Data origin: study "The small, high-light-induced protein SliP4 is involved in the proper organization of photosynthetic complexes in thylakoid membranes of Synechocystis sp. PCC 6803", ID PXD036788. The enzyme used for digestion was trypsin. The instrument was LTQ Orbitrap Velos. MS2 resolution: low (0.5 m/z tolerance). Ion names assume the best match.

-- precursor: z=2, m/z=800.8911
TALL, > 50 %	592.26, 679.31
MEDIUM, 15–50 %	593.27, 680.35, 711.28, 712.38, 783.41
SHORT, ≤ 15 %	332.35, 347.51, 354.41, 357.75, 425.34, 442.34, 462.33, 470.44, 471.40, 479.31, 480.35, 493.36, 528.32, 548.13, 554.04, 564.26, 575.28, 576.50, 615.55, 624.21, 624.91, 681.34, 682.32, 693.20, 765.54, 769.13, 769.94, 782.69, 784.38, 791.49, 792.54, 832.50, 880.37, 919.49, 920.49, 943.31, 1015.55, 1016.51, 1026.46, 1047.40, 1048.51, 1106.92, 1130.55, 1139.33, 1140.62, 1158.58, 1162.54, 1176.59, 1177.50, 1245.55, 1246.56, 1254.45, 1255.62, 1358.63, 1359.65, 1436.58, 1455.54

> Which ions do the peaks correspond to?
mz,ion
919.49,y8
425.34,b4
1047.40,y9
682.32,b6
769.13,b7
575.28,y5
1048.51,y9 13C
1436.58,b13-H2O
554.04,b5
1139.33,b10
1176.59,y10
920.49,y8 13C
832.50,y7
1177.50,y10 13C
462.33,y4
1254.45,b11
1255.62,b11 13C
1158.58,y10-H2O
1026.46,b9
880.37,b8-H2O

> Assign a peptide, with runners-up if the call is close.
[-17.0265]-QELAEQSEQLDSIK (confident, 99%)

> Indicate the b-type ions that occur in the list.
b4, b5, b6, b7, b9, b10 and b11.

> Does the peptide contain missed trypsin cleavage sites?
Zero.